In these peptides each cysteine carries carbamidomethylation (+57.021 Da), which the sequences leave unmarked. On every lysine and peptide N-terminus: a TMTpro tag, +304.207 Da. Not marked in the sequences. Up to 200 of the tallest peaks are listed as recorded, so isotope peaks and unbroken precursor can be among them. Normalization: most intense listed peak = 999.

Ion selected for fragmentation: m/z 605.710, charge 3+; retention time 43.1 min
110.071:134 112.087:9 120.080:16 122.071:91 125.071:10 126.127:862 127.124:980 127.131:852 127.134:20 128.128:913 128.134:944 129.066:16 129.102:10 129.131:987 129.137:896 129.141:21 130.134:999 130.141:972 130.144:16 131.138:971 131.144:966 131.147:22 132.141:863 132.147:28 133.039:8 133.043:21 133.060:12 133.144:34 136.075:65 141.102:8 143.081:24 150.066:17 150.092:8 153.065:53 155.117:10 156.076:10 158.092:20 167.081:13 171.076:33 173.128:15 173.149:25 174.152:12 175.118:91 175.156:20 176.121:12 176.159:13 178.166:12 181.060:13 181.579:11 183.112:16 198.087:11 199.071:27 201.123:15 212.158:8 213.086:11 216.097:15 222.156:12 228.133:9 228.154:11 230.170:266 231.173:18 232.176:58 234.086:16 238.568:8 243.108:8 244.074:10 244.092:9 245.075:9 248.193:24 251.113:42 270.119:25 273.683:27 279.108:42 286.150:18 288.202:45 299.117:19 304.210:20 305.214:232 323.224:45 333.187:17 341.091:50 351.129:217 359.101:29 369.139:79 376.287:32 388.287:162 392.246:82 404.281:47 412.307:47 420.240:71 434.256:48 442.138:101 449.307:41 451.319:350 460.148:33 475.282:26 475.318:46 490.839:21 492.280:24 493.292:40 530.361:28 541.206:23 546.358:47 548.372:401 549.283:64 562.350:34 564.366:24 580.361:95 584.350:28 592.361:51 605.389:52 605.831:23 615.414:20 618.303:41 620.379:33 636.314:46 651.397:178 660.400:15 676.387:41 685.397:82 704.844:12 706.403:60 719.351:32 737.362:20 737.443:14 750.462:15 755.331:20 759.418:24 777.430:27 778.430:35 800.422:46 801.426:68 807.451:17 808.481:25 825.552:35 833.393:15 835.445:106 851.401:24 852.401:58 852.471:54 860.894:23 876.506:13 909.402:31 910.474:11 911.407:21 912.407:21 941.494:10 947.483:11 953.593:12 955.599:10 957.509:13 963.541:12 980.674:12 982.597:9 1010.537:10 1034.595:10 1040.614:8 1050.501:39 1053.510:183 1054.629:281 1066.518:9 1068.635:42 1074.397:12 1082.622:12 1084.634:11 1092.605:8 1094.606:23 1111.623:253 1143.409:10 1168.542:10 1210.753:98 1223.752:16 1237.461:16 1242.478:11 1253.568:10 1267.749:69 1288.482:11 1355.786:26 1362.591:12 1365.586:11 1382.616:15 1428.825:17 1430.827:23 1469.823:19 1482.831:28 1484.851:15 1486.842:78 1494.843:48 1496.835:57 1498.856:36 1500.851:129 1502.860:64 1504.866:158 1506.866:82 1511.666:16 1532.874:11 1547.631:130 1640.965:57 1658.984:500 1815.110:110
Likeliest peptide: STVNEKPK (confidence 0.99)
Modifications: only the fixed ones
Theoretical neutral mass: 1814.1083 Da
Backbone bonds with an ion: 7 of 7
From protein: Nipped-B-like protein (Nipbl, Q6KCD5)
Fragment assignments:
451.319: y1
548.372: y2
980.674: y3
490.839: y3^2+
1223.752: y5
392.246: b1
493.292: b2
592.361: b3
706.403: b4
835.445: b5
1267.749: b6
530.361: y2-H2O
546.358: y4-H2O^2+
475.282: b2-H2O
564.366: a3
807.451: a5
1815.110: prec
305.214: whole tag
126.127: reporter
127.124: reporter
127.131: reporter
127.134: reporter
128.128: reporter
128.134: reporter
129.131: reporter
129.137: reporter
129.141: reporter
130.134: reporter
130.141: reporter
130.144: reporter
131.138: reporter
131.144: reporter
131.147: reporter
132.141: reporter
132.147: reporter
133.144: reporter

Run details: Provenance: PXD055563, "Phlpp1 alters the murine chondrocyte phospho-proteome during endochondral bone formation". The biological material was derived from Mus musculus. Recorded for this sample: material: chondrocytes; extract: total protein (unenriched); fraction: 11. Digestion was done with trypsin. Instrument = Orbitrap Fusion Lumos.